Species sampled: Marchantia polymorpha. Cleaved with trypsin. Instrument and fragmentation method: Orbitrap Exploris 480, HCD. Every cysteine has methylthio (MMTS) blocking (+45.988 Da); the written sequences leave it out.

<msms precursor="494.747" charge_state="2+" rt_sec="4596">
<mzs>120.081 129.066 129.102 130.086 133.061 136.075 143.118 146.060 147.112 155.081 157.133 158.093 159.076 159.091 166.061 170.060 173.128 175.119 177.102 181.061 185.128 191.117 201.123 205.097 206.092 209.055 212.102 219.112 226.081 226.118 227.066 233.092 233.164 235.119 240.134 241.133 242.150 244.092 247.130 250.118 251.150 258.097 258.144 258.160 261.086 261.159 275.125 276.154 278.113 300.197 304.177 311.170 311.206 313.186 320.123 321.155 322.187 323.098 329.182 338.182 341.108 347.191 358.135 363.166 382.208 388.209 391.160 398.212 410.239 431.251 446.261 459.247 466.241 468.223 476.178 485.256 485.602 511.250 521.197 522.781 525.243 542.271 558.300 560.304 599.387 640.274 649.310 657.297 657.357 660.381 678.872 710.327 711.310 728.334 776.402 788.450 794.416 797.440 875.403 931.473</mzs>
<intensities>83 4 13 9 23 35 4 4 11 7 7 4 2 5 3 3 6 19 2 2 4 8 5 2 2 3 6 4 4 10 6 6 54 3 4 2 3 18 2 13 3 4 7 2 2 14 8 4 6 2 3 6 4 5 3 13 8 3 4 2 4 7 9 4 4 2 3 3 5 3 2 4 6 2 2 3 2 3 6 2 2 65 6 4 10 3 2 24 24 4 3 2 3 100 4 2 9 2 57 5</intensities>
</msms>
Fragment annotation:
mz,ion
175.12,y1
338.18,y2
542.27,y4
657.30,y5
728.33,y6
875.40,y7
261.16,b2
158.09,y1-NH3
321.16,y2-NH3
468.22,y3-NH3
525.24,y4-NH3
640.27,y5-NH3
710.33,y6-H2O
711.31,y6-NH3
233.16,a2
177.10,internal-GF-CO
191.12,internal-FA-CO
205.10,internal-GF
219.11,internal-FA
320.12,internal-DGF
391.16,internal-FADG
120.08,imm F
136.08,imm Y
Proposed peptide: IFADGFYR
P(correct): 0.99
PTMs: none | Intensity explained: 55% | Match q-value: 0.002 | Organism: Marchantia polymorpha | Observed mass: 987.479 Da | Residues whose order the peaks leave open: G5-F6
Probably co-isolated: DQNYPGAIAIHHPNVAEK [z=4] - y1 147.11, b2 244.09, y2 276.15, y3 347.19, b3 358.14, y4 446.26, b4 521.20, y5 560.30, y6 657.36, y7 794.42, y8 931.47